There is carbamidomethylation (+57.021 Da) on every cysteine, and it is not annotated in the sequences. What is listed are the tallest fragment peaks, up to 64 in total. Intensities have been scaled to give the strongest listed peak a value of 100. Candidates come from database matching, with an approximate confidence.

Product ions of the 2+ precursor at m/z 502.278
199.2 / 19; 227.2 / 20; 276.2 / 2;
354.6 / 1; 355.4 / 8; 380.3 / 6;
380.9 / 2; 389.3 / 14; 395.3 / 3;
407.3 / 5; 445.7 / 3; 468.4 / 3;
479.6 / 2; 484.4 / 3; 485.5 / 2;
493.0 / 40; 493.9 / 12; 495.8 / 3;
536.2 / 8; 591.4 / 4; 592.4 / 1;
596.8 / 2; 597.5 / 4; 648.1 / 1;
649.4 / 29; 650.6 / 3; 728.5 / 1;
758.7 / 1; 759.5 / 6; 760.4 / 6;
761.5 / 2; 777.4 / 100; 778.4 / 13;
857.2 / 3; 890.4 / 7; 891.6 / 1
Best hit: LIQLEMEK, low, 50% / ILQLEMEK, low, 50%
The sequence fits with Ile and with Leu.
Precursor neutral mass: 1002.541 Da
Fragment matches (first sequence): 199.2: a_2; 227.2: b_2; 276.2: y_2; 355.4: b_3; 380.3: y_6-18^2; 389.3: y_6^2 or y_3-18; 407.3: y_3; 445.7: y_7^2; 468.4: b_4; 493.0: prec-18^2; 536.2: y_4; 597.5: b_5; 649.4: y_5; 728.5: b_6; 759.5: y_6-18; 760.4: y_6-17; 761.5: y_6-17 iso1; 777.4: y_6; 778.4: y_6 iso1; 890.4: y_7; 891.6: y_7 iso1

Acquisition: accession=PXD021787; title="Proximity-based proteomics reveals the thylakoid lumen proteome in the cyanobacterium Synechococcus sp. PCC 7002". Organisms in this study: Synechococcus sp. and Picosynechococcus sp. PCC 7002. Conditions of this sample: strain: PCC 7002; material: cells; medium: A+ medium, 37 °C, continuous light; treatment: biotin-phenol 2.5 mM 30 min then H2O2 10 mM 1 min (APEX2 labelling); extract: streptavidin enrichment of biotinylated proteins, on-bead trypsin digest. Protease for the digest: trypsin. What were the spectra measured on? Q Exactive HF-X. Fragments were measured at unit resolution, so match them within 0.5 m/z.